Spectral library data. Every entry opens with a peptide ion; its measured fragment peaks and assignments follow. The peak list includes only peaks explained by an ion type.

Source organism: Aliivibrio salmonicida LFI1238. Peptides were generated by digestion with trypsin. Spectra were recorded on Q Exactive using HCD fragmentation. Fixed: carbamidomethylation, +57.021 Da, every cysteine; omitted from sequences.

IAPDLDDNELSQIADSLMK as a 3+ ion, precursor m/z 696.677
147.113	328	y1
157.134	288	a2
173.129	259	LS-CO internal
185.128	316	b2
201.123	315	LS internal
213.087	364	PD internal
216.098	348	SQ internal
244.093	174	NE internal
278.153	337	y2
326.171	208	PDL internal
441.198	449	PDLD internal
478.270	292	y4
556.225	269	PDLDD internal
593.297	350	y5
664.334	999	y6
777.418	547	y7
888.450	149	y8-NH3
983.430	241	b9
992.508	562	y9
1105.584	158	y10
Chance of being right: 0.99

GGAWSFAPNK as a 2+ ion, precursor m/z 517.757
84.081	93	immonium K-NH3
115.050	63	b2
120.081	57	immonium F
129.102	170	y1-H2O
130.086	67	y1-NH3
147.113	130	y1
159.091	999	immonium W
186.087	110	b3
261.156	97	y2
340.197	51	y3-H2O
341.181	94	y3-NH3
358.208	496	y3
429.245	129	y4
576.312	86	y5
663.345	204	y6
Chance of being right: 0.99

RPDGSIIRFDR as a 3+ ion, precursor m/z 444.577
112.087	336	immonium R-NH3
120.081	159	immonium F
157.108	211	y1-H2O
175.119	999	y1
254.160	103	b2
369.187	200	b3
437.214	187	y3
438.574	122	prec-H2O^3+
438.901	605	prec-NH3^3+
448.258	96	b8^2+
482.272	635	y8^2+
513.241	293	b5
539.784	133	y9^2+
576.287	185	y4-NH3
579.306	269	b10^2+
588.311	558	y10^2+
598.328	115	a6
626.324	197	b6
689.373	159	y5-NH3
Chance of being right: 0.99

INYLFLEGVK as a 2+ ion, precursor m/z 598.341
84.045	19	immonium E-H2O
84.081	37	immonium K-NH3
86.097	999	immonium L/I
120.081	82	immonium F
129.102	67	y1-H2O
130.086	45	y1-NH3
136.076	129	immonium Y
147.113	84	y1
200.139	66	a2
211.108	103	b2-NH3
228.134	373	b2
233.165	44	LF-CO internal
243.134	22	LE internal
249.160	58	YL-CO internal
250.118	53	NY-CO internal
261.160	48	LF internal
277.155	37	YL internal
278.114	26	NY internal
300.155	28	LEG internal
303.202	106	y3
374.170	21	b3-NH3
391.197	88	b3
414.235	35	y4-H2O
424.223	23	YLF internal
432.245	67	y4
447.224	21	FLEG internal
545.329	67	y5
692.397	153	y6
805.481	77	y7
968.545	65	y8
1082.586	22	y9
Chance of being right: 0.99

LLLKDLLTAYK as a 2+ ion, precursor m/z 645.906
129.102	999	y1-H2O
130.086	249	y1-NH3
136.076	564	immonium Y
147.113	376	y1
199.180	588	a2
227.175	367	b2
310.176	130	y2
381.213	64	y3
476.280	71	y8^2+
482.260	86	y4
823.455	159	y7
951.550	126	y8
1064.636	83	y9
Chance of being right: 0.99